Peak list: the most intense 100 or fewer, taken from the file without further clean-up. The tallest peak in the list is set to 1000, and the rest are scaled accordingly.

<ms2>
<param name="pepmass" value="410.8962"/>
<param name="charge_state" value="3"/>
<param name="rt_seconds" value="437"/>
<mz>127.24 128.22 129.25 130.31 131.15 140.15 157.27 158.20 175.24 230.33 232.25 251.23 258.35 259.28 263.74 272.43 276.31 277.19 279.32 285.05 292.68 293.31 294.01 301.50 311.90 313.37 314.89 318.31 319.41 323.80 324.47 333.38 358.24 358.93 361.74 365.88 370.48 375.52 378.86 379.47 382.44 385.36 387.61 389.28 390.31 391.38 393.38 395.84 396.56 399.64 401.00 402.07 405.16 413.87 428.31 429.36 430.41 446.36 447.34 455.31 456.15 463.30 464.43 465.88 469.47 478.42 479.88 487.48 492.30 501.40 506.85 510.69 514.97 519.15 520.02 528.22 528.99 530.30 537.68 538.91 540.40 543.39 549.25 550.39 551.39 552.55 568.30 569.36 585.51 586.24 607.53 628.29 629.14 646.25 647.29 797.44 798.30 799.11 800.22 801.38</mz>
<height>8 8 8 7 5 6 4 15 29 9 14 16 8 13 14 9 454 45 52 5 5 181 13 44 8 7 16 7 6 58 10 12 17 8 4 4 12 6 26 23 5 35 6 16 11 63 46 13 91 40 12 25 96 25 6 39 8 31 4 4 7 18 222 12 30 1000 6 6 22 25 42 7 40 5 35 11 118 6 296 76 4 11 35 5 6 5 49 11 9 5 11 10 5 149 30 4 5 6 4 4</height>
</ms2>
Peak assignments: 175.24 (y1 +R); 276.31 (y2 +T); 492.30 (y4 +SE); 549.25 (y5 +G); 646.25 (y6 +P); 323.80 (y6^2+); 429.36 (b2 +(tmt)-AQ); 293.31 (b3^2+ +R); 413.87 (b6^2+ +PGS); 478.42 (b7^2+ +E); 528.99 (b8^2+ +T); 568.30 (b3-NH3); 430.41 (b2 iso1); 550.39 (y5 iso1); 569.36 (b3-NH3 iso1); 647.29 (y6 iso1)
Peptide call: (tmt)-AQRPGSETR, near certain
Formula: C47[13C]4H88N17[15N]O17
Theoretical neutral mass: 1229.6679 Da
Share of listed intensity explained: 54%
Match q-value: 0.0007
Protein match: PH and SEC7 domain-containing protein 1 (Psd, Q5DTT2)
Taxon: Mus musculus
Order not shown by the fragments: A1-Q2

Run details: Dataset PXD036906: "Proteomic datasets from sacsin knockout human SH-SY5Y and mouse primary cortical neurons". Sample source (organism): Mus musculus. Protease: trypsin. MS2 fragmentation method: CID. The fragment scans are low resolution (about ±0.5 m/z).